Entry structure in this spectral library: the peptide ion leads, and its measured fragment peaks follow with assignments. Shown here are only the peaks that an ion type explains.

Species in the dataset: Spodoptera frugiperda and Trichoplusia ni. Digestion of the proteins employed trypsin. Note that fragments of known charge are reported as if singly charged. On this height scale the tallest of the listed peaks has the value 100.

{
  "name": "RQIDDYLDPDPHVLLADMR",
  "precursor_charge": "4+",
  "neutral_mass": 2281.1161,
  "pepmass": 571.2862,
  "peaks": [[136.076, 34.40, "Y immonium"], [213.088, 6.68, "int. DP"], [229.119, 4.83, "int. ID"], [235.118, 24.40, "int. PH"], [306.159, 58.50, "y2"], [334.188, 4.28, "int. PHV"], [398.253, 5.20, "b3"], [421.889, 4.03, "y11³⁺"], [447.200, 5.03, "int. PDPH"], [477.767, 4.90, "y8²⁺"], [492.226, 3.35, "y4"], [513.276, 7.10, "b4"], [605.312, 16.61, "y5"], [628.305, 100.00, "b5"], [632.324, 31.03, "y11²⁺"], [718.395, 28.52, "y6"], [791.370, 99.95, "b6"], [954.516, 4.14, "y8"], [1019.473, 5.81, "b8"], [1051.574, 89.31, "y9"], [1378.682, 12.67, "y12"]]
}
Confidence: 99%

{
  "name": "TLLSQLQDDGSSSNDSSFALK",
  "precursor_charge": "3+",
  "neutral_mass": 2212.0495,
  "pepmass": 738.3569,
  "peaks": [[120.081, 4.64, "F immonium"], [130.086, 8.51, "y1-NH3"], [147.112, 28.56, "y1"], [175.071, 5.52, "int. SS"], [187.144, 100.00, "a2"], [201.123, 6.05, "int. LS"], [215.139, 85.30, "b2"], [216.098, 27.17, "int. SQ"], [231.062, 5.54, "int. DD"], [242.150, 18.54, "int. QL"], [244.092, 5.29, "int. QD"], [260.197, 19.64, "y2"], [310.214, 7.03, "b3-H2O"], [311.171, 6.75, "int. LSQ-H2O"], [328.224, 20.53, "b3"], [329.183, 17.43, "int. LSQ"], [331.235, 19.57, "y3"], [478.305, 18.87, "y4"], [525.301, 14.81, "b5-H2O"], [543.314, 16.59, "b5"], [565.333, 16.02, "y5"], [638.387, 5.58, "b6-H2O"], [652.366, 40.99, "y6"], [656.399, 9.61, "b6"], [767.401, 33.13, "y7"], [881.440, 81.01, "y8"], [968.460, 59.23, "y9"], [1038.485, 7.89, "y10-NH3"], [1055.500, 65.33, "y10"], [1142.532, 24.49, "y11"], [1199.545, 10.53, "y12"], [1314.601, 10.03, "y13"], [1411.594, 9.21, "y14-H2O"], [1429.626, 10.17, "y14"]]
}
Confidence: 99%